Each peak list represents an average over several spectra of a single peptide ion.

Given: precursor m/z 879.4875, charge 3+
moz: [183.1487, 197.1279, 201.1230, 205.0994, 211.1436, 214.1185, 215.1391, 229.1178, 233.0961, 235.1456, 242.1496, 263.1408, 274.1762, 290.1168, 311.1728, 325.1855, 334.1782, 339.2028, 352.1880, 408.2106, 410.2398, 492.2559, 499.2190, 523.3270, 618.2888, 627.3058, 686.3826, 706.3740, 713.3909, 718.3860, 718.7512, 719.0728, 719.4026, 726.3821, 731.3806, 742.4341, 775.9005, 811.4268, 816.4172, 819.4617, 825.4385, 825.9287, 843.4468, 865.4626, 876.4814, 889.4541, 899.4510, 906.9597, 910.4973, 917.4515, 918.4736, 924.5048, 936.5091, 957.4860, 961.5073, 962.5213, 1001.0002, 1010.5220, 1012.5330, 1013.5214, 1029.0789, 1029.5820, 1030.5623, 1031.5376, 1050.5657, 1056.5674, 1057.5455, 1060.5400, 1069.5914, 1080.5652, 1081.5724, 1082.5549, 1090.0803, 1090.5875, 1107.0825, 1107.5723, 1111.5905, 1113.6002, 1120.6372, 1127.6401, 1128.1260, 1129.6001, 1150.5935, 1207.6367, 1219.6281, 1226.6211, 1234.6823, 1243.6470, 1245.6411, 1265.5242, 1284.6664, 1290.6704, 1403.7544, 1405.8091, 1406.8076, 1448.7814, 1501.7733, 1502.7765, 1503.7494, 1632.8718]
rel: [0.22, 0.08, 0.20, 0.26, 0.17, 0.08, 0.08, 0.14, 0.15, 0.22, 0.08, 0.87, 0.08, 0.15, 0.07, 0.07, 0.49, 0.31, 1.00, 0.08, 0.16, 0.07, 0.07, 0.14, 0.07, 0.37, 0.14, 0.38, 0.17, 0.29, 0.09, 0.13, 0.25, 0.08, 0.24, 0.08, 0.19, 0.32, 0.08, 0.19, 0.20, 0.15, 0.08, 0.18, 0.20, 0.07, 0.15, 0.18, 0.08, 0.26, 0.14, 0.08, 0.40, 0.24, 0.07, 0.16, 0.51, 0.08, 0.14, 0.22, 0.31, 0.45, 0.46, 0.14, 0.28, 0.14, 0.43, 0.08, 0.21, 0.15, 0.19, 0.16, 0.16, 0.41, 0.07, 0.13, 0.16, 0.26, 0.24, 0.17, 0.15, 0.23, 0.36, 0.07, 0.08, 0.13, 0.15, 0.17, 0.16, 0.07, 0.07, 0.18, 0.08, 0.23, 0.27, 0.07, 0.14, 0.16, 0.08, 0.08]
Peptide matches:
1. TMGLTNLWLVNPLVKPDSQAIALAA, probability 0.90
Mods: none | Formula: C120H198N30O34S | Matched intensity: 15% | Order not shown by the fragments: T1-M2, L4-N6, L9-V10, P12-A20, I21-A22, L23-A25
Fragment matches: a_2 at 205.0994, b_2 at 233.0961, y_3 at 274.1762, b_3 at 290.1168, b_6 at 618.2888, b_7 at 731.3806, a_8 at 889.4541, b_8-H2O at 899.4510, b_8 at 917.4515, b_9-H2O at 1012.5330, b_9-NH3 at 1013.5214, b_20-NH3++ at 1081.5724, b_20++ at 1090.0803, b_10-H2O at 1111.5905, b_10 at 1129.6001, b_11-NH3 at 1226.6211, b_11 at 1243.6470

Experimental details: The sample was prepared from Escherichia coli. MS2 fragmentation method: HCD.